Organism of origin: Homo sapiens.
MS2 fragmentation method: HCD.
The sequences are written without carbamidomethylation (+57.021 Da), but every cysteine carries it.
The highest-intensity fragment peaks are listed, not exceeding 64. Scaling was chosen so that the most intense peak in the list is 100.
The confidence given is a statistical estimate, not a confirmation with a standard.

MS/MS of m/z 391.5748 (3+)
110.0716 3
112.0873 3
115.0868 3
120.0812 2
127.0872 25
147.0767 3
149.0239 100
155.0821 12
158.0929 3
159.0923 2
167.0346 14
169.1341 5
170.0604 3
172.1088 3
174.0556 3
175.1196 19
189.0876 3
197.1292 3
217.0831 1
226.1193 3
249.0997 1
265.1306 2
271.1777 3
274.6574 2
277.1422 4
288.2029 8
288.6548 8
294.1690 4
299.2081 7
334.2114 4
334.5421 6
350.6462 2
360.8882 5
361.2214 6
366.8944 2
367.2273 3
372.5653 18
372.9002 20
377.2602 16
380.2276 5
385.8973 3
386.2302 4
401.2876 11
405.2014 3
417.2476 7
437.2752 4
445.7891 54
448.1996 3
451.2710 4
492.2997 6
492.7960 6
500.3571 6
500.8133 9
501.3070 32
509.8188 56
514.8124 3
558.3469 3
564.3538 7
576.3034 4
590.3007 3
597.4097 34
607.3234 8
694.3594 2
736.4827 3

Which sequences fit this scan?
GPQHRPVILR (secure, 99%)

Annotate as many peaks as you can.
y(8)++ (509.8188), y(7)++ (445.7891), y(5) (597.4097), y(8)-NH3++ (501.3070), a(2) (127.0872), y(9)+++ iso1 (372.9002), y(1) (175.1196), y(9)+++ (372.5653), y(6)++ (377.2602), b(2) (155.0821), y(3) (401.2876), b(5)++ (288.6548), y(2) (288.2029), y(5)++ (299.2081), y(4) (500.3571), int PV-CO (169.1341), int HR (294.1690), b(5) (576.3034), y(7)-NH3++ (437.2752), precursor-NH3+++ iso1 (386.2302), immonium H (110.0716), y(9)++ (558.3469), int PQ (226.1193), y(1)-NH3 (158.0929), int PV (197.1292), immonium R-NH3 (112.0873), y(2)-NH3 (271.1777), precursor-NH3+++ (385.8973), y(6)-NH3 (736.4827), b(3)-H2O (265.1306)